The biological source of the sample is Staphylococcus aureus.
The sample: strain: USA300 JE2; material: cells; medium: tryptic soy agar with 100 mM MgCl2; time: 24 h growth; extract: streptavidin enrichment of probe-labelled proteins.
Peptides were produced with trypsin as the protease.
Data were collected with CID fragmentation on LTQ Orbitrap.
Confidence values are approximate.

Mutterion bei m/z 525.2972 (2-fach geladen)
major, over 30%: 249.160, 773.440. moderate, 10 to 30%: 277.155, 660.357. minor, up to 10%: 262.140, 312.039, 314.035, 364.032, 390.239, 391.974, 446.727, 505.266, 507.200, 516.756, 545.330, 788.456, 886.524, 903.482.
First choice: YIIDGLLDK
Chance of being right: 0.99
Other possibilities: none in contention
Modified residues: none
Mass error: -0.6 ppm
Explained intensity: 93%
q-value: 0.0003
Source protein: Transcriptional regulator CtsR (ctsR, Q99W81)
Protein's organism: Staphylococcus aureus
Peptide ends: one end was not made by the enzyme
Order not fixed by the main ion series: G5-L7
Fragment matches:
249.160,a2
262.140,y2
277.155,b2
390.239,b3
505.266,b4
545.330,y5
660.357,y6
773.440,y7
788.456,b7
886.524,y8
903.482,b8